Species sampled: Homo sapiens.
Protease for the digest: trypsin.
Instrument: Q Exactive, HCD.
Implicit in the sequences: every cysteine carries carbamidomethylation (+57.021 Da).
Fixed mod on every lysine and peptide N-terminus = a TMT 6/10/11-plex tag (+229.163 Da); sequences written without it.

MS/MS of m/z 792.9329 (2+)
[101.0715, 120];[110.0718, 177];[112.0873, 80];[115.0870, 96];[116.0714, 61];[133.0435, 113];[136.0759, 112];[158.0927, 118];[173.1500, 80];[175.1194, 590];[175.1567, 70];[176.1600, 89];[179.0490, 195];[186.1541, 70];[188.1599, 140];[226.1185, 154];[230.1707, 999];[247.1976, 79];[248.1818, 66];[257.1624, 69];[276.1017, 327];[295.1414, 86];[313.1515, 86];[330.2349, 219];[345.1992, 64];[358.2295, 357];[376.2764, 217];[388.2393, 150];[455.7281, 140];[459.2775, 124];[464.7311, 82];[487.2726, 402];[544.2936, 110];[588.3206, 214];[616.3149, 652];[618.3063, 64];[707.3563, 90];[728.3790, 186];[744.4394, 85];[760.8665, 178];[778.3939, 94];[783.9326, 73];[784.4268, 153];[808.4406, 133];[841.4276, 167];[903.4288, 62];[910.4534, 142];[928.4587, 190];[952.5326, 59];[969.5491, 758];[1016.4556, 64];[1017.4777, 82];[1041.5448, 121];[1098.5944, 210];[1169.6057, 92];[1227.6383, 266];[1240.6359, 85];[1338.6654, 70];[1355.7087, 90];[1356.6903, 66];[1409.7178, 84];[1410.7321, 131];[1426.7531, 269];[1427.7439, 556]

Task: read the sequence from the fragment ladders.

The precursor m/z of 792.9329 at charge 2+ translates to a neutral mass of 1583.851 Da.

y series, reading in from the C-terminus, initial value water plus a proton (19.018):
y1 175.1194: +156.1016 = R
y? 744.4394: +569.3200 = a gap, not read here
y? 969.5491: +225.1097 = a gap consistent with P + Q
y? 1098.5944: +129.0453 = E
y? 1227.6383: +129.0439 = E
MH+ minus the last y ion: 357.22 = Q with the terminal +229.16

b series read N-terminus first; origin at a proton (1.007):
b1 358.2295: +357.2222 = Q with the terminal +229.16
b2 487.2726: +129.0431 = E
b3 616.3149: +129.0423 = E
b5 841.4276: +225.1127 = a gap consistent with P + Q
b6 928.4587: +87.0311 = S
b7 1041.5448: +113.0861 = L/I
b8 1169.6057: +128.0609 = Q
b9 1240.6359: +71.0302 = A
Whole peptide (MH+, less water) minus the last b ion: 326.21 = a gap, not read here

The complement of y 175.1194 lies 170.11 from b 1240.6359: a gap consistent with A + V, or G + L/I

Result: QEE<gap 225.1127>SLQA<gap 170.11>R, incomplete where a mass is shown. L = Leu or Ile.

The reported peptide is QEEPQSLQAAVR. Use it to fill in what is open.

- PQ: calculated 225.111, observed 225.1127
- AV: calculated 170.106, observed 170.11
Total: 1583.847 Da calculated, 1583.851 Da from the precursor.

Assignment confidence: high
What each peak is:
immonium Q 101.0715
immonium R-NH3 112.0873
y1-NH3 158.0927
y1 175.1194
internal-PQ 226.1185
tag ion 230.1707
y2-NH3 257.1624
internal-PQS-H2O 295.1414
internal-PQS 313.1515
a1 330.2349
b1 358.2295
a2 459.2775
b2 487.2726
a3 588.3206
b3 616.3149
y7 744.4394
p-H2O(2+) 783.9326
p-NH3(2+) 784.4268
b5 841.4276
b6-H2O 910.4534
b6 928.4587
y9 969.5491
b7 1041.5448
y10 1098.5944
b8 1169.6057
y11 1227.6383
b9 1240.6359
Another precursor seems to contribute: DAQYAPGYDK, charge 2, m/z 793.42; its peaks: y1 376.2764, b3 544.2936, b4 707.3563, b5 778.3939, y5 808.4406